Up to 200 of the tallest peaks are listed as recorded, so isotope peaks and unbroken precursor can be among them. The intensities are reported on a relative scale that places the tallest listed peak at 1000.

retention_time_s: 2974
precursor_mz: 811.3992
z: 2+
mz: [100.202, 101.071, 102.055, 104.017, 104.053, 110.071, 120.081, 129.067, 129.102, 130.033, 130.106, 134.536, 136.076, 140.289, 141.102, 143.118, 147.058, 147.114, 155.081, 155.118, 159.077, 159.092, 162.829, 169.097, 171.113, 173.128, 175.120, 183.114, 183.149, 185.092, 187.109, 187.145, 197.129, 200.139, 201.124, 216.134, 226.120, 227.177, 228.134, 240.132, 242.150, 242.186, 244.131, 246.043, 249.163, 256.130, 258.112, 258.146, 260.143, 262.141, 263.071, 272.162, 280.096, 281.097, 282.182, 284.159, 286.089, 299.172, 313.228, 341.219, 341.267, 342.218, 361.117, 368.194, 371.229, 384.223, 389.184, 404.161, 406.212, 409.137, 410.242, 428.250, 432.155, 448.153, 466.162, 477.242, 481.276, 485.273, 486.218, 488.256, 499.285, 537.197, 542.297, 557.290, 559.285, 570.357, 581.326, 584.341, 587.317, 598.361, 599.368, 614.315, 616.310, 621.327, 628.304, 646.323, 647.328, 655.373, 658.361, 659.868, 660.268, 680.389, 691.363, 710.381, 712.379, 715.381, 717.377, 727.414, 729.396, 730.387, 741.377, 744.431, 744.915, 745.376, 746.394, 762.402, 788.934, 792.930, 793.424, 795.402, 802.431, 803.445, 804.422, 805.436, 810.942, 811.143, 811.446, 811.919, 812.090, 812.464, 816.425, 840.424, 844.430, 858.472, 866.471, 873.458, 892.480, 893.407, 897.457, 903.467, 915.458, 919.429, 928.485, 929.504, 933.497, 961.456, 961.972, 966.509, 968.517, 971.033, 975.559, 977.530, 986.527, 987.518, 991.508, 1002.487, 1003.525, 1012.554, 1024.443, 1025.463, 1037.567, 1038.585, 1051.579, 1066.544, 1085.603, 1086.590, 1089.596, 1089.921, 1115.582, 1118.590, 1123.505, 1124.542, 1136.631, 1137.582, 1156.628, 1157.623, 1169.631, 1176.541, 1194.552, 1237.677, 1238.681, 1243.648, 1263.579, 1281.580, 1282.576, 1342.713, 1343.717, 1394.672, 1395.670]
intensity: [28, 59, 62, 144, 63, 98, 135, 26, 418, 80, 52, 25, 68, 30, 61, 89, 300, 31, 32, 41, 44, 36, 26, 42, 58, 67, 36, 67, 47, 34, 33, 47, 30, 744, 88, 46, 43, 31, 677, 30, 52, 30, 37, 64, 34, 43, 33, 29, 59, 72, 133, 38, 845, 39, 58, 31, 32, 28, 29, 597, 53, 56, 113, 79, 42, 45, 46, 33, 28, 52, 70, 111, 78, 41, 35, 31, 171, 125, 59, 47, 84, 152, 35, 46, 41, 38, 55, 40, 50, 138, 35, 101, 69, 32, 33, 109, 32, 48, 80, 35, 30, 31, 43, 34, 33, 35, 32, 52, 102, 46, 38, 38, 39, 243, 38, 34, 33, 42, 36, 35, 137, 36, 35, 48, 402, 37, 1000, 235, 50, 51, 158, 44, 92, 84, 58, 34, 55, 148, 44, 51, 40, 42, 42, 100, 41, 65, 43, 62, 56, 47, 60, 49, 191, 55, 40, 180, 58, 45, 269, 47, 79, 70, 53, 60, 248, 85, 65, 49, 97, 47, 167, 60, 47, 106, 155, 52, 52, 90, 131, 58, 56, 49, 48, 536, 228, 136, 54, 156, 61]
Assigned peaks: 280.10 is y2 +C(pam)S, 409.14 is y3 +E, 466.16 is y4 +G, 537.20 is y5 +A, 893.41 is y8 +KEV, 1024.44 is y9 +M, 1123.51 is y10 +V, 1194.55 is y11 +A, 1281.58 is y12 +S, 1394.67 is y13 +I, 228.13 is b2 +NL, 341.22 is b3 +I, 428.25 is b4 +S, 499.29 is b5 +A, 598.36 is b6 +V, 729.40 is b7 +M, 986.53 is b9 +KE, 1085.60 is b10 +V, 1156.63 is b11 +A, 1342.71 is b13 +GE, 448.15 is y4-H2O, 1176.54 is y11-H2O, 1263.58 is y12-H2O, 745.38 is y14-H2O 2+, 410.24 is b4-H2O, 481.28 is b5-H2O, 581.33 is b6-NH3, 712.38 is b7-NH3, 968.52 is b9-H2O, 200.14 is a2, 313.23 is a3, 570.36 is a6, 101.07 is internal AG-CO, 129.07 is internal AG, 143.12 is internal AV-CO, 159.08 is internal SA, 171.11 is internal AV, 173.13 is internal IS-CO, 183.11 is internal IS-H2O, 201.12 is internal IS, 227.18 is internal LI, 240.13 is internal KE-H2O, 258.15 is internal KE, 260.14 is internal MK, 272.16 is internal ISA, 361.12 is internal GEC(pam), 371.23 is internal ISAV, 389.18 is internal MKE, 432.16 is internal AGEC(pam), 488.26 is internal VMKE, 102.06 is immonium E, 104.05 is immonium M, 281.10 is y2 isotope, 599.37 is b6 isotope, 1157.62 is b11 isotope, 1282.58 is y12 isotope, 1343.72 is b13 isotope, 1395.67 is y13 isotope
Putative peptide: NLISAVMKEVAGEC(pam)S, 75%
Measured neutral mass: 1620.784 Da

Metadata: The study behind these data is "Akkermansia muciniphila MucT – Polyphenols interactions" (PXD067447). The analysed material came from Akkermansia muciniphila ATCC BAA-835. Sample conditions: strain: MucT (ATCC BAA-835); material: cells; medium: basal medium; treatment: vehicle control; time: 12 h. Enzyme: trypsin. Acquisition details: instrument Orbitrap Exploris 480, fragmentation HCD.